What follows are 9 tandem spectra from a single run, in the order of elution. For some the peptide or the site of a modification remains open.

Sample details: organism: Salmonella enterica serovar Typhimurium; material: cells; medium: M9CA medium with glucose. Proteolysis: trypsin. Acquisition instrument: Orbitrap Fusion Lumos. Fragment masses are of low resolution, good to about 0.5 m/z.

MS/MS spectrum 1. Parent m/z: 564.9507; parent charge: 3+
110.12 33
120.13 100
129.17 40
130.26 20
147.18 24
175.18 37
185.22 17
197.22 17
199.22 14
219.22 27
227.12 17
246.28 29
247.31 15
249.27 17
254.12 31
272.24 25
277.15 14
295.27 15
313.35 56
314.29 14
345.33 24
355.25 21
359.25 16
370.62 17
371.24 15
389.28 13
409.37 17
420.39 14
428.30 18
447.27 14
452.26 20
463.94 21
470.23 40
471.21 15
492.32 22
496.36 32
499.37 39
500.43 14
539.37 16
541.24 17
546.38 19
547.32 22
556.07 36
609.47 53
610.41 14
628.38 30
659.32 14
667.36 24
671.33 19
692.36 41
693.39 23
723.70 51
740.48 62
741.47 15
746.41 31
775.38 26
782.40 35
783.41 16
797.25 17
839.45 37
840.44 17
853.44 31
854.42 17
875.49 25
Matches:
#1 KAIPEQDAFEAM[Oxidation]VAR selected as M+1 - 0.99
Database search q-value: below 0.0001
Fragment annotation:
imm. F	120.13
b(3)	313.35
b(13)++	723.70
y(6)	692.36
y(1)	175.18
y(7)	839.45
b(7) or y(14)++	782.40
b(8)	853.44
y(2)	246.28
b(6)	667.36
y(3)	345.33
y(6) M+1	693.39
y(4)	492.32
y(7) M+1	840.44
b(8) M+1	854.42
b(5)	539.37
b(3)-H2O	295.27
y(7)++	420.39

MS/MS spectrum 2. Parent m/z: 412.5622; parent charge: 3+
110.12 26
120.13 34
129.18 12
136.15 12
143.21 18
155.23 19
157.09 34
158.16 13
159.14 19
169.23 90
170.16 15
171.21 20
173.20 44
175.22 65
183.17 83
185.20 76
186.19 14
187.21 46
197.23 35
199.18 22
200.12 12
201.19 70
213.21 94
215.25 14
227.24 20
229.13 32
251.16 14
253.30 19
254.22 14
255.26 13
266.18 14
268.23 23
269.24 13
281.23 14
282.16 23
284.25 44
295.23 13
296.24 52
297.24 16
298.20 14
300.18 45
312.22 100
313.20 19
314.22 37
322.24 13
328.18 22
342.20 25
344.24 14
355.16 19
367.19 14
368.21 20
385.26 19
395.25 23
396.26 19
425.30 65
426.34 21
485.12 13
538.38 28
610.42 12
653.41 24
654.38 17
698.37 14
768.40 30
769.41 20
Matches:
#1 PVASLDDILHR - 0.99
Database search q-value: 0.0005
Fragment annotation:
y(2)	312.22
y(3)++	213.21
a(2)	169.23
y(1)	175.22
y(3)	425.30
b(2)	197.23
y(6)	768.40
y(4)	538.38
imm. H	110.12
y(5)	653.41
b(3)	268.23
y(3) M+1	426.34
y(6) M+1	769.41
b(4)	355.16
b(7)	698.37
y(2)-NH3	295.23
y(8)++	485.12

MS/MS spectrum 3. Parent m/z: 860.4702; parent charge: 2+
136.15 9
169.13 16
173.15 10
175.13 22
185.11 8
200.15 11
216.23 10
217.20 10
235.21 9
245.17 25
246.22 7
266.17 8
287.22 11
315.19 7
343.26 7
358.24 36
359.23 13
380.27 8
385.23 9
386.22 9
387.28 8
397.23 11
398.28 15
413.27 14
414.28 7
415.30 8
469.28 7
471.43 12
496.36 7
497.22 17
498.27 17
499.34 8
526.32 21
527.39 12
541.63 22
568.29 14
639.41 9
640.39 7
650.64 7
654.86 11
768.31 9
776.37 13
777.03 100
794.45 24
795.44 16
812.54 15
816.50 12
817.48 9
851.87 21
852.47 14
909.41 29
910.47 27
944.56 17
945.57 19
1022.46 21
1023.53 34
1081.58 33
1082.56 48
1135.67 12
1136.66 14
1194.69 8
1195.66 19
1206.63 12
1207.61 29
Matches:
#1 KASQVAILN[Deamidated]ANYIASR - 0.70
#2 KASQVAILNAN[Deamidated]YIASR - 0.25
Fragment annotation for the leading candidate:
y(8)	909.41
y(2)-NH3	245.17
y(7)	794.45
y(1)	175.13
y(9)	1022.46
b(5)-NH3	497.22
b(4)-NH3	398.28
b(6)-NH3 or y(10)++	568.29
y(7)-H2O	776.37
y(11)	1206.63
y(10)	1135.67
b(3)	287.22
b(2)	200.15
b(4)-H2O	397.23
imm. Y	136.15
b(4)	415.30
y(3)-H2O	315.19
b(5)-H2O	496.36

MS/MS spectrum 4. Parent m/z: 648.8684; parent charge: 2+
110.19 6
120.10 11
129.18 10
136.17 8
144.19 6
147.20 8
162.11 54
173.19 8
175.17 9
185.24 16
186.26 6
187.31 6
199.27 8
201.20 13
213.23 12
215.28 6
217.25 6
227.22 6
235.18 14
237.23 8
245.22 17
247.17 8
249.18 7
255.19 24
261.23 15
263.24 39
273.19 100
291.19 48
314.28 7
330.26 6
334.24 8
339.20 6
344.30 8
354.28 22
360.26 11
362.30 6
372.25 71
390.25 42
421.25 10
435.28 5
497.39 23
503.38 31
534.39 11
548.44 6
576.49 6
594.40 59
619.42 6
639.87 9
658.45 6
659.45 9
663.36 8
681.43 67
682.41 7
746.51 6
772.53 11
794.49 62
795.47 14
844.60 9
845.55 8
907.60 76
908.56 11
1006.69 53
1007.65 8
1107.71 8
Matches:
#1 [Acetyl]-FTVLISPHVNK - 0.85
#2 another sequence or form - 0.15
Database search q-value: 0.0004
Fragment annotation:
b(2)-H2O	273.19
y(8)	907.60
b(3)-H2O	372.25
y(6)	681.43
y(7)	794.49
y(5)	594.40
a(1)	162.11
y(9)	1006.69
b(2)	291.19
b(3)	390.25
a(2)	263.24
b(4)	503.38
y(4)	497.39
y(2)	261.23
y(7) M+1	795.47
y(3)	360.26
a(7)	772.53
imm. F	120.10
y(8) M+1	908.56
y(1)-H2O	129.18
p-H2O++	639.87
y(1)	147.20
y(10)	1107.71
y(6)-H2O	663.36
y(9) M+1	1007.65
y(6) M+1	682.41
imm. H	110.19
a(3)	362.30

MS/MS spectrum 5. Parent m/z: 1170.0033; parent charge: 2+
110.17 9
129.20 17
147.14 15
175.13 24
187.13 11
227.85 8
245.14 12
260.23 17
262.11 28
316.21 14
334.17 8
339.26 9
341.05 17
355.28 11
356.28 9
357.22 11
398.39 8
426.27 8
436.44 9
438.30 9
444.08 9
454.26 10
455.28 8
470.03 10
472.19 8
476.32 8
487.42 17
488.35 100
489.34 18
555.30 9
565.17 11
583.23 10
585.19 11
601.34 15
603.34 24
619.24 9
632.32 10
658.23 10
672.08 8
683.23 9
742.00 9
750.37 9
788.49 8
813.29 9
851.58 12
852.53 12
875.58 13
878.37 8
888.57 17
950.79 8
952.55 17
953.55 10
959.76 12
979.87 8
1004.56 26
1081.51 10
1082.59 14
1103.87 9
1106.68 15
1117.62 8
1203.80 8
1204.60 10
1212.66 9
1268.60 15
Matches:
#1 GLGEMN[Deamidated]PEQLWETTM[Oxidation]DPESR selected as M+2 - 0.80
#2 GLGEMNPEQ[Deamidated]LWETTM[Oxidation]DPESR selected as M+2 - 0.10
Fragment annotation for the leading candidate:
y(4) or b(5)	488.35
y(2)	262.11
b(6) or y(5)	603.34
y(1)	175.13
y(8)	952.55
y(7)	851.58
b(4)	357.22
y(8) M+1	953.55
y(9)	1081.51
b(4)-H2O	339.26
y(6)	750.37

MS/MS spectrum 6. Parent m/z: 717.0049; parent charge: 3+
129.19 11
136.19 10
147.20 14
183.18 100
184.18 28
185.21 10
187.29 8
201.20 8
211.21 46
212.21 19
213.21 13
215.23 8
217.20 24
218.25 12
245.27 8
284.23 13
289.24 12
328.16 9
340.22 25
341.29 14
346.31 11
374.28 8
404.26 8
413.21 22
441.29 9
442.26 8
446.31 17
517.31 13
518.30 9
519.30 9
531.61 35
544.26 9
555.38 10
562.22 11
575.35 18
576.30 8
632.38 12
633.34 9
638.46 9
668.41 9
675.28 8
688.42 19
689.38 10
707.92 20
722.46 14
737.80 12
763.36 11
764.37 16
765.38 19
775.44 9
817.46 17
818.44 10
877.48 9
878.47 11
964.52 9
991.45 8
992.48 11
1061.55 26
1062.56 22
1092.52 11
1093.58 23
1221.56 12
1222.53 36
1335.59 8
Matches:
#1 SEESEIPDAEPFELEGLTR selected as M+1 - 0.99
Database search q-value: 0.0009
Fragment annotation:
y(9)++	531.61
y(9)	1061.55
b(2)	217.20
y(9) M+1	1062.56
y(6)	688.42
y(5)	575.35
y(4)	446.31
y(7)	817.46
b(5)	562.22
y(6) M+1	689.38
y(7) M+1	818.44
b(10)++ or b(5)-H2O	544.26
b(3)-H2O	328.16
y(8)	964.52
b(6)	675.28
y(5) M+1	576.30

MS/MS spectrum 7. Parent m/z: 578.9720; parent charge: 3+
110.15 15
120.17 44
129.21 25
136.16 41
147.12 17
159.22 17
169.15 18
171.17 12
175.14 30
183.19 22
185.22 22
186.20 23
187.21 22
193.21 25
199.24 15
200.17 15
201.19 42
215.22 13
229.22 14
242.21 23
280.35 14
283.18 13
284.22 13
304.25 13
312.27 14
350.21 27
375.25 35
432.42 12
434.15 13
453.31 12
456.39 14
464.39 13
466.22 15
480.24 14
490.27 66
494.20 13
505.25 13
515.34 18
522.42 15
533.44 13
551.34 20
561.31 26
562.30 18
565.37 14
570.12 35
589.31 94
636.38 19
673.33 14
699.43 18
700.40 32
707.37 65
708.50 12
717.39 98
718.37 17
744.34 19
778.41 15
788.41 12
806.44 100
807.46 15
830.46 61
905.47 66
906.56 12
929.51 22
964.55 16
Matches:
#1 KGDEIAAVVLQVDAER with a sodium ion in place of a proton (+21.982 Da) (unlocalised) - 0.90
Fragment annotation:
b(8)	806.44
y(6)	717.39
y(5)	589.31
y(4)	490.27
b(9)	905.47
b(7)	707.37
y(7)	830.46
y(3)	375.25
y(6)-NH3	700.40
y(1)	175.14
b(2)	186.20
y(8)	929.51
b(6)	636.38
b(2)-NH3	169.15
y(6) M+1	718.37
b(8) M+1	807.46
b(3)-H2O or b(5)++	283.18
y(2)	304.25
b(4)-H2O	434.15
b(9)++	453.31
b(7) M+1	708.50
b(8)-H2O	788.41
b(9) M+1	906.56

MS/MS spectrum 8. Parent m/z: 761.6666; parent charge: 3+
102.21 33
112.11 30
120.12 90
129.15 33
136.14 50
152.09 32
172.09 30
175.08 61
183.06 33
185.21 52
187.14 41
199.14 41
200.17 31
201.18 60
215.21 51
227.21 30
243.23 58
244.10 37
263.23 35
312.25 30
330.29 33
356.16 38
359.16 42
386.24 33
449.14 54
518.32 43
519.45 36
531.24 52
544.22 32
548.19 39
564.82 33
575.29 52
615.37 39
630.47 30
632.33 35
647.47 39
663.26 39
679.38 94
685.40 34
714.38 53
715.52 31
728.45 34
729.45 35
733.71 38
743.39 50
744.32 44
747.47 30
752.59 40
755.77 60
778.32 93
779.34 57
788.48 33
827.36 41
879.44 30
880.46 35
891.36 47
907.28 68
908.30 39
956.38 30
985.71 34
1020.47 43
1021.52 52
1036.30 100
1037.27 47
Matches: unidentified

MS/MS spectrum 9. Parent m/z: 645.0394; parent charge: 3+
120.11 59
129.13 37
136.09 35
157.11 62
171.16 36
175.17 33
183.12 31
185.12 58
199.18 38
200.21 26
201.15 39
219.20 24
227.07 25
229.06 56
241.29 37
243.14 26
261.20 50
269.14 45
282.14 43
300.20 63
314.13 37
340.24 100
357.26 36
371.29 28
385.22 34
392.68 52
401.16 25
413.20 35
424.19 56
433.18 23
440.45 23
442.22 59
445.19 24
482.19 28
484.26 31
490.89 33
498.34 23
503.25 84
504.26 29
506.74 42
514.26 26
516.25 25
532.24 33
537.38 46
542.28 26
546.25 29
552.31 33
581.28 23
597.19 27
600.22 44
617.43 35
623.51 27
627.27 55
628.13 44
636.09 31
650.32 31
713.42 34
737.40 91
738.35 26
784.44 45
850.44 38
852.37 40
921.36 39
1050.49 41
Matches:
#1 [Acetyl]-LIAYPIAVEALSLIYNK - 0.80
#2 another sequence or form - 0.20
Fragment annotation:
b(3)	340.24
y(6)	737.40
b(4)	503.25
b(8)++	442.22
y(3)	424.19
y(2)	261.20
y(4)	537.38
b(2)	269.14
b(7)	784.44
b(5)	600.22
b(9)++	506.74
y(9)	1050.49
y(7)	850.44
imm. Y	136.09
b(6)	713.42
y(5)	650.32
b(4) M+1	504.26
b(10)++	542.28
y(6) M+1	738.35
y(2)-H2O	243.14
b(8)-H2O++	433.18